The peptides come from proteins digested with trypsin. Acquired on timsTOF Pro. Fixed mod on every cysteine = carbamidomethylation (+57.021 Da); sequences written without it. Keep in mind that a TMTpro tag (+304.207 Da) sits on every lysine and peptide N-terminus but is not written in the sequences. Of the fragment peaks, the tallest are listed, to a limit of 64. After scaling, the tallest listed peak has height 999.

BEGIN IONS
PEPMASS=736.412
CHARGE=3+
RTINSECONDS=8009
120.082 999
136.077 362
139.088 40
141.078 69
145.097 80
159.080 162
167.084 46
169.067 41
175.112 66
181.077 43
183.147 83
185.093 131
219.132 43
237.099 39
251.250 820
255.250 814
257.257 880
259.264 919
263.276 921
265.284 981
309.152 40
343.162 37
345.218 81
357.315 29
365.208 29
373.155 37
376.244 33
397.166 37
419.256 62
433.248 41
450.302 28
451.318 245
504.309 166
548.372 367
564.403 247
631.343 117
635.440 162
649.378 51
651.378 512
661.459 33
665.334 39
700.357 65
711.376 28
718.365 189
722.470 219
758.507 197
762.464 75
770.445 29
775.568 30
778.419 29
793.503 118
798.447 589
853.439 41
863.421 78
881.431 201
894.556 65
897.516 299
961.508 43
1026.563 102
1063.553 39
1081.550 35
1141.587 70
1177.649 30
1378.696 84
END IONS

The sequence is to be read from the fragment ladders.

The neutral mass of the precursor (m/z 736.412, 3+) is 2206.214 Da.

y series, C-terminal end first, starting from the mass of water plus a proton (19.018):
y1 451.318: +432.300 = K(+304.21)
y2 564.403: +113.085 = L/I
y3 635.440: +71.037 = A
y4 722.470: +87.030 = S
y5 793.503: +71.033 = A
y6 894.556: +101.053 = T
Going from the last y ion to the whole peptide (MH+): 1312.67 = an unread stretch

From the N-terminus, the b series, with one proton (1.007) as its origin:
b2 504.309: +503.302 = maybe A + Q, after taking off the terminal +304.21; order not shown
b3 651.378: +147.069 = F
b4 798.447: +147.069 = F
b5 897.516: +99.069 = V
b6 1026.563: +129.047 = E
b7 1141.587: +115.024 = D

Given the precursor mass, the b ion at 1141.587 and the y ion at 894.556 break bonds that are 172.09 apart: maybe A + T; order not shown

From these steps alone: [503.302]FFVED[172.09]TASALK. I and L are not distinguished.

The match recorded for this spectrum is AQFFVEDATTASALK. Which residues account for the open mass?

- [TMTpro]-AQ: calculated 503.303, observed 503.302
- AT: calculated 172.085, observed 172.09
Its calculated mass is 2206.213 Da, and the precursor gives 2206.214.

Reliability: almost certain
Peak annotations: y1 at 451.318, y2 at 564.403, y3 at 635.440, y4 at 722.470, y5 at 793.503, y6 at 894.556, b2 at 504.309, b3 at 651.378, b4 at 798.447, b5 at 897.516, b6 at 1026.563, b7 at 1141.587, immonium F at 120.082
Further peaks fit a co-eluting peptide: NPDSYLSAGEIPLPK, 3+, precursor 737.08. Ions: y2 at 548.372, y3 at 661.459, b4 at 718.365, y4 at 758.507, b5 at 881.431, b7 at 1081.550